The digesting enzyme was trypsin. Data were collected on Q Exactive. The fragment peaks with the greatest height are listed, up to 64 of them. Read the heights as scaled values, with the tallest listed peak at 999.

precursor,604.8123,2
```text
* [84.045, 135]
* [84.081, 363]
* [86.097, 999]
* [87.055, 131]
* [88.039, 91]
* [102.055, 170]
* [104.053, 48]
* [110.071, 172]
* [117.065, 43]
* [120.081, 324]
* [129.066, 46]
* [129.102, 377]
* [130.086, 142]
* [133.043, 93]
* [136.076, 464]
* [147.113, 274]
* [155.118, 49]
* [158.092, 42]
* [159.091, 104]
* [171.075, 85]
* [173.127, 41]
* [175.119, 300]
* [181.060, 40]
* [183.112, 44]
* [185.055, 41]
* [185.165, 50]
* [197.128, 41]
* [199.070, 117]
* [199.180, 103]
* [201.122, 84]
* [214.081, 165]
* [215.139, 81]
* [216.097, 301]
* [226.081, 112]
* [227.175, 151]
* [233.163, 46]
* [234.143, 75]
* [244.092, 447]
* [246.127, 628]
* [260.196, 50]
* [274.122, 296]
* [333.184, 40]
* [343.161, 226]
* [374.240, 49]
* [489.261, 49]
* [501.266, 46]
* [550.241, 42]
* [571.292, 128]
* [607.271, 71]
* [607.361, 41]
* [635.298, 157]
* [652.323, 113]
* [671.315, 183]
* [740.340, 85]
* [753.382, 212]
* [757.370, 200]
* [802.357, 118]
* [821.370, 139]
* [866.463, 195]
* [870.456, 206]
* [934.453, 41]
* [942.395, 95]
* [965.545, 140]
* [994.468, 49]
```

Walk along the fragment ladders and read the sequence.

The neutral mass of the precursor (m/z 604.8123, 2+) is 1207.610 Da.

y ladder as read from the C-terminus, with water plus a proton (19.018) as the base:
y1 147.113: +128.095 = K
y2 260.196: +113.083 = L/I
y3 374.240: +114.044 = N
y4 489.261: +115.021 = D
y5 652.323: +163.062 = Y
y6 753.382: +101.059 = T
y7 866.463: +113.081 = L/I
Difference between MH+ and the last y ion: 342.15 = a gap, not read here

Beginning at a proton (1.007), read the b ions from the N-terminus:
b2 244.092: +243.085 = a gap (could be D + Q, or E + N, or G + W, in either order)
b3 343.161: +99.069 = V

Together the steps give [243.085 Da]VLTYDNLK, with each open stretch written as its mass. Any L could be I.

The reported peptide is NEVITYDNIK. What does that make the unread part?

243.085 Da is NE, whose residues add up to 243.086.
Its calculated mass is 1207.608 Da, and the precursor gives 1207.610.

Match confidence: high, 99%
Fragment annotation: 84.045 imm(E-18), 84.081 imm(K-17), 86.097 imm(L/I), 87.055 a1, 88.039 imm(D), 102.055 imm(E), 129.102 y1-18, 130.086 y1-17, 136.076 imm(Y), 147.113 y1, 197.128 int. IT-18, 215.139 int. IT, 216.097 a2, 226.081 b2-18, 244.092 b2, 260.196 y2, 343.161 b3, 374.240 y3, 489.261 y4, 635.298 y5-17, 652.323 y5, 753.382 y6, 866.463 y7